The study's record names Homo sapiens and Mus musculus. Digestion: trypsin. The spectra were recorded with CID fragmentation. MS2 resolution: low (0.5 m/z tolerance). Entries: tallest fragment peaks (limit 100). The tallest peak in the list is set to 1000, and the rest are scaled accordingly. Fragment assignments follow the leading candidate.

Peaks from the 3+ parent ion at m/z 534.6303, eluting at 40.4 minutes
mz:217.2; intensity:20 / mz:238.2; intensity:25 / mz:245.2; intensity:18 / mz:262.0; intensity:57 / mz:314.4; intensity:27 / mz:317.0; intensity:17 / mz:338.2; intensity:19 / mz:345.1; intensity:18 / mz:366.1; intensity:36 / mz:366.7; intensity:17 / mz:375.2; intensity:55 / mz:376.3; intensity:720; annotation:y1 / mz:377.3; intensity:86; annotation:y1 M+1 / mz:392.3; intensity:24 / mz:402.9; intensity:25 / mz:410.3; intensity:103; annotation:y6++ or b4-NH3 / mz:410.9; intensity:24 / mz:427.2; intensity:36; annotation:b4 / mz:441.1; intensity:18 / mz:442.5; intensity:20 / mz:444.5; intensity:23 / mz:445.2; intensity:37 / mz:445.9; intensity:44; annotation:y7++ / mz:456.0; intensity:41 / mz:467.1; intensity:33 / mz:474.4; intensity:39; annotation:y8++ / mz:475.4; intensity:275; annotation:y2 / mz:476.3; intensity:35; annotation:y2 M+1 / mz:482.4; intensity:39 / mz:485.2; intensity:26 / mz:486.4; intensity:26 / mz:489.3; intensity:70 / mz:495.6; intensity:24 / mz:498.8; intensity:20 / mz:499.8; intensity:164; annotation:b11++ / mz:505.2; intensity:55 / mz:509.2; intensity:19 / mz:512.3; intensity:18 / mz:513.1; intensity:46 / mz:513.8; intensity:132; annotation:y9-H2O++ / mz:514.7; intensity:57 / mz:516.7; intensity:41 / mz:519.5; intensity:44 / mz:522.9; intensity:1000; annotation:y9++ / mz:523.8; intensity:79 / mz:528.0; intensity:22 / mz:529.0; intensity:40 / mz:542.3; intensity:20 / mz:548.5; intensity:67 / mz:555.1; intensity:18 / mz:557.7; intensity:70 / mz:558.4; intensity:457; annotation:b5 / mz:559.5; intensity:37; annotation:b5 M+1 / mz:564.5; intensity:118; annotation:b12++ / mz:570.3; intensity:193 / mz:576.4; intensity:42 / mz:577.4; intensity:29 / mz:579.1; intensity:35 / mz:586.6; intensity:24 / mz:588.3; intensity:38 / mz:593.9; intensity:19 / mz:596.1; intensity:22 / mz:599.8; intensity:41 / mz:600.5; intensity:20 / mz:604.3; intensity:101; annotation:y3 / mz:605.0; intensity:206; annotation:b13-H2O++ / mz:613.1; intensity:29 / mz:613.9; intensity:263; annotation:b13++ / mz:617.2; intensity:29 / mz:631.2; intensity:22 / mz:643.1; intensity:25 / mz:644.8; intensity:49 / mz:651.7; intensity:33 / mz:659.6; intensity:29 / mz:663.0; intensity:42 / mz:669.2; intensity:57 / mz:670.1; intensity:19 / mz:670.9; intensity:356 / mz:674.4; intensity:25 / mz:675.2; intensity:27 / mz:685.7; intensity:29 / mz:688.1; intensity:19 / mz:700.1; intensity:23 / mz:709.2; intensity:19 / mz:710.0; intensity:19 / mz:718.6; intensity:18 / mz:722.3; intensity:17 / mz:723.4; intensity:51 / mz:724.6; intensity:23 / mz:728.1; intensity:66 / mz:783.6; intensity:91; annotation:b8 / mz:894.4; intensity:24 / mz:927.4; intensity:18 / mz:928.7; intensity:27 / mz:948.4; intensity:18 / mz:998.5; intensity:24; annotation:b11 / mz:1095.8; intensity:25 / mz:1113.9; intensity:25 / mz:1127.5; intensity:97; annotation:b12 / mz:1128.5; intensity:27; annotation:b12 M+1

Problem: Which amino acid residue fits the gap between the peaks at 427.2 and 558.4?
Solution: Here the gap is 131.2, a match for methionine (M) with its residue mass of 131.0.

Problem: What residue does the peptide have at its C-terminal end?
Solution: Lysine, symbol K.

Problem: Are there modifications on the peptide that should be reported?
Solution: Yes. Modification entry: a TMT 6/10/11-plex tag on K14.

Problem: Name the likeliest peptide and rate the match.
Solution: IAELMPGASGAEVK[+229.1629] (99%)

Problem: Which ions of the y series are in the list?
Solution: y1, y2, y3, y7, y8 and y9.

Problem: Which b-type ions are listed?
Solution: b4, b5, b8, b11, b12 and b13.